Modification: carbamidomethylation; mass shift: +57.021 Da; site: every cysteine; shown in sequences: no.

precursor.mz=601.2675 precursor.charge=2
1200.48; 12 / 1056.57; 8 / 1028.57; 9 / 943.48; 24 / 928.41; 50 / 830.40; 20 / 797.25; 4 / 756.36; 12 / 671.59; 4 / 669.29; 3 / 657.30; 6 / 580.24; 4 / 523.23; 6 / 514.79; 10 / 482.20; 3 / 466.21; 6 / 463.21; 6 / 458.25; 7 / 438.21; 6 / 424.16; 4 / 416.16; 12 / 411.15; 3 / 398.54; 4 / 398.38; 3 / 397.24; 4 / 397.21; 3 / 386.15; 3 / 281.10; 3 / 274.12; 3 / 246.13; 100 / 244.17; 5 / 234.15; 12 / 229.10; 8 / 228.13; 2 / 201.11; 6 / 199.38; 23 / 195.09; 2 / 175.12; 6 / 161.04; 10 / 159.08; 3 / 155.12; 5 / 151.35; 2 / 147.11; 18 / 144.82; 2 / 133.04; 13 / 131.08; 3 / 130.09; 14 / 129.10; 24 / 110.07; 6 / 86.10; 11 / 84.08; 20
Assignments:
147.11 y(1)
234.15 y(2)
463.21 y(4)
657.30 y(6)
756.36 y(7)
928.41 y(9)
274.12 b(2)
129.10 y(1)-H2O
130.09 y(1)-NH3
133.04 a(1)
246.13 a(2)
195.09 internal-GH
424.16 internal-GHND
84.08 imm K-NH3
86.10 imm L/I
110.07 imm H
Peptide matches:
  CIGDVGHNDSK (very high, 99%)
Molecular formula: C47H76N16O19S; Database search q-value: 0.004; Termini: one end was not made by the enzyme; Residues the ladder does not order: C1-I2, G3-D4, G6-H7, N8-D9

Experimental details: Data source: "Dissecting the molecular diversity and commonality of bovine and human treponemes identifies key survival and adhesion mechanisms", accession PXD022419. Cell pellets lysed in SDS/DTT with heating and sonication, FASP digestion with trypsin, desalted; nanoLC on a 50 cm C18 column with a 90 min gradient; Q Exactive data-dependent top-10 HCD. Sample details: organism: Treponema phagedenis; material: cell pellet. The peptides come from proteins digested with trypsin. The mass spectrometer used for acquisition was Q Exactive.